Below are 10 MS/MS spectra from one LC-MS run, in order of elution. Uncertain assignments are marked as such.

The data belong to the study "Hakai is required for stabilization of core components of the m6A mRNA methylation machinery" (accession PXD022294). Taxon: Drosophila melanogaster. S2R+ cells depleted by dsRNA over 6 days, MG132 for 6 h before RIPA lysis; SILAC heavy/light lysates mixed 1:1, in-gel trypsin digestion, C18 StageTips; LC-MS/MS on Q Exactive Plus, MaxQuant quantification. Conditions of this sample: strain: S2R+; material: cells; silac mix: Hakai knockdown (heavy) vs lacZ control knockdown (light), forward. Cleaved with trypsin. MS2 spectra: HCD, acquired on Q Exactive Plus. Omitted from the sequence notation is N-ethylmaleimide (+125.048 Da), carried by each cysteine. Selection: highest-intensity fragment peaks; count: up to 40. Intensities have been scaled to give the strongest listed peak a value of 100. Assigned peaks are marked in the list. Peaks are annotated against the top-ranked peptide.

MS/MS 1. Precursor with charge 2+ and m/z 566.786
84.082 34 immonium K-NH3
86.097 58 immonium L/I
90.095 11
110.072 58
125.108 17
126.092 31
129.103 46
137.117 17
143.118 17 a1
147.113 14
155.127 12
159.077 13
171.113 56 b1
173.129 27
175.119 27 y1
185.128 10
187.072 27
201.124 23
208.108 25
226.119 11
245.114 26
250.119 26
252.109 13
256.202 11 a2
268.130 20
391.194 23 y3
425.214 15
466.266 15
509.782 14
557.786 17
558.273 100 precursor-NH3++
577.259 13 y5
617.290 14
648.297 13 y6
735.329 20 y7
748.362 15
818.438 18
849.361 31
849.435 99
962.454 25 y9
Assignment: [Acetyl]-KINSAADSER (0.90)
Protein: Replication protein A 70 kDa DNA-binding subunit (RPA1, Q24492)
Position in protein: 32-41
Precursor neutral mass: 1131.557 Da

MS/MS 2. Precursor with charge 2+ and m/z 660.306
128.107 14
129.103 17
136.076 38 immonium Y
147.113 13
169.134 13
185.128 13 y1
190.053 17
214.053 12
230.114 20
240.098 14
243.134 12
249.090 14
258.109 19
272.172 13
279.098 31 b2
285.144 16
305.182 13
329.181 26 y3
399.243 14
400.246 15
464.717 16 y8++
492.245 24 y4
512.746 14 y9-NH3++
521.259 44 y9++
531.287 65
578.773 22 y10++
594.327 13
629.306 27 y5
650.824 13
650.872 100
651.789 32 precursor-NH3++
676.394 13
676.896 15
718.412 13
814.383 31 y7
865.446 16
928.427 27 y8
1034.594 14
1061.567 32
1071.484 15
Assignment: YDLNGQHYGSR[Label:13C(6)15N(4)] (0.99)
Precursor neutral mass: 1318.597 Da

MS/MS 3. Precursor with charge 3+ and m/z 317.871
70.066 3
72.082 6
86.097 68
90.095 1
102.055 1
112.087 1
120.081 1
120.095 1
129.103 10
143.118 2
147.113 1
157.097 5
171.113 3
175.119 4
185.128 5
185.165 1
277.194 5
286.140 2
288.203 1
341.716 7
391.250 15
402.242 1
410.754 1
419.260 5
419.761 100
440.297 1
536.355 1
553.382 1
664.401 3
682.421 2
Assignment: unassigned
Precursor neutral mass: 950.591 Da

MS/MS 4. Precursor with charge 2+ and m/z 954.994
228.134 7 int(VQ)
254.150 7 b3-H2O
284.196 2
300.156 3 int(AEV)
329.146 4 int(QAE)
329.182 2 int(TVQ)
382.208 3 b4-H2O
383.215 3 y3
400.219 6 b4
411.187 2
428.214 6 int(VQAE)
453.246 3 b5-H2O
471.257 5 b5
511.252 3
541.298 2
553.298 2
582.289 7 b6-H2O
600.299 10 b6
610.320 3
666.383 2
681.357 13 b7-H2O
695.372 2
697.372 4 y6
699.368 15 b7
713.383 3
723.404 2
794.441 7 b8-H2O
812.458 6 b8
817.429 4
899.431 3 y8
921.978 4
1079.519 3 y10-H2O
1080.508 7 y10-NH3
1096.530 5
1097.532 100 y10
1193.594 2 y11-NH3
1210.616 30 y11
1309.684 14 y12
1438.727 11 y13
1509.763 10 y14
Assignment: ATVQAEVIPTSDNSLNNK[Label:13C(6)15N(2)] (0.90)
Protein: Nucleic-acid-binding protein from mobile element jockey (gag, P21330)
Position in protein: 506-523
Precursor neutral mass: 1907.973 Da

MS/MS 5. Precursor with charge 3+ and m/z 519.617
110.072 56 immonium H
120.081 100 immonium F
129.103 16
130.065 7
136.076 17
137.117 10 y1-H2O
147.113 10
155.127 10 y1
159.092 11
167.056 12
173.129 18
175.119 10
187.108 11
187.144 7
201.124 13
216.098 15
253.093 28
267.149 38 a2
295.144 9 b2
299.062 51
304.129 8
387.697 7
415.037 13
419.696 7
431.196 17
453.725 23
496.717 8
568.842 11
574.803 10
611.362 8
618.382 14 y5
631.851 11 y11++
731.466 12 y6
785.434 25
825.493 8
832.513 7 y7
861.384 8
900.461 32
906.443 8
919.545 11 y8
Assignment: FFSQQSTLVNHIK[Label:13C(6)15N(2)] (0.95)
Protein: Uncharacterized protein, isoform A (Sag1, Q9VDN4)
Position in protein: 484-496
Precursor neutral mass: 1555.829 Da

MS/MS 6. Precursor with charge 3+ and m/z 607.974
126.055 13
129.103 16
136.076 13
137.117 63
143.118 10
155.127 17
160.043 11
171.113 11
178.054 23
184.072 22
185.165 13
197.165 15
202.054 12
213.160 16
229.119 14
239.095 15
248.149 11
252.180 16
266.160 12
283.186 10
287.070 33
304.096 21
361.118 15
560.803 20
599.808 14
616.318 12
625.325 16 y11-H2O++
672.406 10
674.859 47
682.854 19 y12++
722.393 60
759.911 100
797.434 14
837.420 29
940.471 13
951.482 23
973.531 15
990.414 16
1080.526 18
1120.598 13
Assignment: QVNDPLM[Oxidation]ASQVDFGKR via the M+1 peak (0.50)
Precursor neutral mass: 1820.900 Da (M+1 peak)

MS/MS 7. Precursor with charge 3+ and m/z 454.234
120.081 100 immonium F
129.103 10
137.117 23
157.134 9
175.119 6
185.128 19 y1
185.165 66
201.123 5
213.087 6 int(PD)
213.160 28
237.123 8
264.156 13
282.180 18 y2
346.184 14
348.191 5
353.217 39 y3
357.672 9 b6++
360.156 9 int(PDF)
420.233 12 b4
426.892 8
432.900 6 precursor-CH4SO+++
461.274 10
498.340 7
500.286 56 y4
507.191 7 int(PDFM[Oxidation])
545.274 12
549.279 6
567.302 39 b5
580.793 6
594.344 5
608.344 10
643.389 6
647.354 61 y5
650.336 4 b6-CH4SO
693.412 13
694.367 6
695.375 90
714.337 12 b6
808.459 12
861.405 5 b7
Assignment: K[Label:13C(6)15N(2)]APDFM[Oxidation]FFAPR[Label:13C(6)15N(4)] (0.99)
Precursor neutral mass: 1359.680 Da

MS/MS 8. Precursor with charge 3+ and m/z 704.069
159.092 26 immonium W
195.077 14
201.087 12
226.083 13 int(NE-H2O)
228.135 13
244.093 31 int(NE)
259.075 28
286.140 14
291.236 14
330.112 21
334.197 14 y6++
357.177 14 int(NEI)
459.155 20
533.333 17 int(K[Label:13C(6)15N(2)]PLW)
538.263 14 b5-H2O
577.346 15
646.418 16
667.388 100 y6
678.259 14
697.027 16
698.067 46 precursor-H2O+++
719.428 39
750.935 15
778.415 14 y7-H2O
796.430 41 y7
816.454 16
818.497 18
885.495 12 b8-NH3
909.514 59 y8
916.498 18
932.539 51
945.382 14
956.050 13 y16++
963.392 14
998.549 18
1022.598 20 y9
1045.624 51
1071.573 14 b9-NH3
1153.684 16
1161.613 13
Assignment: QANEIK[Label:13C(6)15N(2)]PLWLLEPQSISK[Label:13C(6)15N(2)] (0.90)
Protein: Heat shock protein 75 kDa, mitochondrial (Trap1, A1Z6L9)
Position in protein: 279-296
Precursor neutral mass: 2109.185 Da

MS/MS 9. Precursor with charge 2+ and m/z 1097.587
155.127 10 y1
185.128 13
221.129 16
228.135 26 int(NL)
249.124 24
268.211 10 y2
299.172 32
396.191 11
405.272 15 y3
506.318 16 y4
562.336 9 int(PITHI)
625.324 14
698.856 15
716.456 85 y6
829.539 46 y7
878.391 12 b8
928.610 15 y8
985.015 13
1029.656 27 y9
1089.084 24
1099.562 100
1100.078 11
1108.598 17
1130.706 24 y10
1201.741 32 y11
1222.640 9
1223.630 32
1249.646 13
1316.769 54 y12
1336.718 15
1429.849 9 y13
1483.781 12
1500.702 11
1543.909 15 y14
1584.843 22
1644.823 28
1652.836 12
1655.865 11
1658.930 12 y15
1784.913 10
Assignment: ATTDFDNLDATTVLPITHIK[Label:13C(6)15N(2)] (0.90)
Protein: Abnormal oocyte (ao, Q9VKM4)
Position in protein: 265-284
Precursor neutral mass: 2193.159 Da

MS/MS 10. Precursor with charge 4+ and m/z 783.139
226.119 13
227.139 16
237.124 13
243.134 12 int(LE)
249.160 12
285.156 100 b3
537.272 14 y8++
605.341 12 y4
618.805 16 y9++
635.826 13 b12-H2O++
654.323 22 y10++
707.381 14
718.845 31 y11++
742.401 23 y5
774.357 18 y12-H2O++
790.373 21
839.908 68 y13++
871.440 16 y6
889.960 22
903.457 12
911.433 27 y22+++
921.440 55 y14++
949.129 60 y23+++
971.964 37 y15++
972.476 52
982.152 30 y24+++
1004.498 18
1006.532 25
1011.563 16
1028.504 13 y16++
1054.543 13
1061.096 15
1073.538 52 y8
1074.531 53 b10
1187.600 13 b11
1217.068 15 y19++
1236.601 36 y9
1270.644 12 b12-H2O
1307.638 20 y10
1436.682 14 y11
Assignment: NAVIGNKDFDLTYLEEAYTTEHW[Dioxidation]LVR (0.85)
Protein: dolichyl-diphosphooligosaccharide--protein glycotransferase (Stt3B, Q7KN63)
Position in protein: 718-743
Precursor neutral mass: 3128.527 Da